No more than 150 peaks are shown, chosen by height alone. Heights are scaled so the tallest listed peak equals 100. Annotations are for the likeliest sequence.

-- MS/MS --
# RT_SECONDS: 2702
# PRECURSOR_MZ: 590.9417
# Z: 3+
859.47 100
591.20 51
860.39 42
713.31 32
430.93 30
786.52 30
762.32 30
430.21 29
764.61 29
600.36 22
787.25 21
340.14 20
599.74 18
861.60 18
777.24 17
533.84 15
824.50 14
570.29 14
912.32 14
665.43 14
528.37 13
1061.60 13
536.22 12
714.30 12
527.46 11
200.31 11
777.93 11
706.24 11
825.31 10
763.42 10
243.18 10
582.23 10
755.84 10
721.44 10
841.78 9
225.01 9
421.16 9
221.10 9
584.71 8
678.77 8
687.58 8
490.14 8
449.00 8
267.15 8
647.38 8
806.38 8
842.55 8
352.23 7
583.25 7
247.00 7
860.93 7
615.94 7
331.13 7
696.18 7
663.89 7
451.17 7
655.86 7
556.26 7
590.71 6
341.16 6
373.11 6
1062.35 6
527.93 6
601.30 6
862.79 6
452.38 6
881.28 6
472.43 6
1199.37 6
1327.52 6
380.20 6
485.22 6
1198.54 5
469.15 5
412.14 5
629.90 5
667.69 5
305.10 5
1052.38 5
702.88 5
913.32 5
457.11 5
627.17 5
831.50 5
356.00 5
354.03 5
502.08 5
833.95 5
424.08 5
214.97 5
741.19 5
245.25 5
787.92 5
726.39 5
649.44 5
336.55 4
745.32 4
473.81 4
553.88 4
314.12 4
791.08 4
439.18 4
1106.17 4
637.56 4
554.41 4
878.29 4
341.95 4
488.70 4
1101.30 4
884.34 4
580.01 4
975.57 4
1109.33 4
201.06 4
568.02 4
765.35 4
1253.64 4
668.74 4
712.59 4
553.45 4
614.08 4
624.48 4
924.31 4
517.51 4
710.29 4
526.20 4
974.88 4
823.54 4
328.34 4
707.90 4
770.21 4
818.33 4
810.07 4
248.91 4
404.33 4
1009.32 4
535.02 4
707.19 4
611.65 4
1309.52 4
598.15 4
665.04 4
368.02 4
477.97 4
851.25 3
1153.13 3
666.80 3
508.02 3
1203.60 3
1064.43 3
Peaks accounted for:
y3	421.16
y4	536.22
y5	665.43
y6	762.32
y7	859.47
y7²⁺	430.21
y9	1061.60
y10	1198.54
y10²⁺	599.74
y11	1327.52
y13²⁺	786.52
b2	200.31
b3	331.13
b6	710.29
b8	912.32
y6 13C	763.42
y7 13C	860.39
b8 13C	913.32
Top hit: AQMIEHSDPPEDVFR
Chance of being right: 0.99
Formula: C76H115N21O26S; Calculated monoisotopic mass: 1769.8043 Da; Precursor mass error: -0.6 ppm; Explained intensity: 27%; Bond coverage: 10 of 14; Measured neutral mass: 1769.803 Da; Specificity: one end was not made by the enzyme

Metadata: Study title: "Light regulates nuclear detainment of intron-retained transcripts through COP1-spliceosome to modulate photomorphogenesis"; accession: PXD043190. organism=Arabidopsis thaliana. The sample: genotype: DCS5 overexpression (YFP tag); treatment: immunoprecipitation bait DCS5 (YFP tag). Digested with trypsin. Instrument: Orbitrap Fusion (fragmentation by HCD). Fragments were measured at unit resolution, so match them within 0.5 m/z.